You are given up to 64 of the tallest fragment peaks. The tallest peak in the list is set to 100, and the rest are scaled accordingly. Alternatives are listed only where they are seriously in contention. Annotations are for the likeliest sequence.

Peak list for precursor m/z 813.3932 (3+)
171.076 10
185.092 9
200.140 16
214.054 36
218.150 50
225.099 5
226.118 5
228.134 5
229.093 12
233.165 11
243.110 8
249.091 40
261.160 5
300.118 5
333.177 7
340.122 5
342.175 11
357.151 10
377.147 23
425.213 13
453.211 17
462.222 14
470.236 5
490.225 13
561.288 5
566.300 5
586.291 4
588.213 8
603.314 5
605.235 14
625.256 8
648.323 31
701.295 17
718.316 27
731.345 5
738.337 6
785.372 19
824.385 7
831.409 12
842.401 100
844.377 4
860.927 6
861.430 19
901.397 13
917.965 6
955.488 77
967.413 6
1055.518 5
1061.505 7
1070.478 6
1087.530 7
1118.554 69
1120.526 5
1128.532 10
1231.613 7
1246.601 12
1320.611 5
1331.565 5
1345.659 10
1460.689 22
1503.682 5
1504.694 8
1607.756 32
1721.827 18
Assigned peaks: 218.15 y2 +AK, 333.18 y3 +D, 462.22 y4 +E, 561.29 y5 +V, 648.32 y6 +S, 785.37 y7 +H, 842.40 y8 +G, 955.49 y9 +I, 1118.55 y10 +Y, 1231.61 y11 +I, 1345.66 y12 +N, 1460.69 y13 +D, 1607.76 y14 +F, 860.93 y15^2 +L, 249.09 b2 +TM(ox), 377.15 b3 +Q, 605.24 b5 +NN, 718.32 b6 +I, 831.41 b7 +L, 1320.61 b11, 200.14 y2-H2O, 824.39 y8-H2O, 185.09 b2-CH4SO, 588.21 b5-NH3, 701.30 b6-NH3, 225.10 HS internal, 228.13 NI internal, 229.09 NN internal, 233.17 LF-CO internal, 243.11 QN internal, 261.16 LF internal, 342.18 NNI internal, 357.15 QNN internal, 453.21 HSVE internal, 470.24 QNNI internal
Assignment: TM(ox)QNNILFDNIYIGHSVEDAK
Match confidence: confident
PTMs: oxidation on M2
Theoretical neutral mass: 2437.1584 Da
Intensity explained: 74%
Measured neutral mass: 2437.158 Da
Order not fixed by the main ion series: T1-M2, A20-K21

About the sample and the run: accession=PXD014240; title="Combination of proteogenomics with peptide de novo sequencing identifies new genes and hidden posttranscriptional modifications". Sample from Sordaria macrospora. Recorded for this sample: strain: R19027 (wild type); genotype: wild type; genome: PRJNA391581; material: mycelium; time: 7 days; medium: BMM liquid medium; method: trypsin digestion, pH 8. Cleaved with trypsin.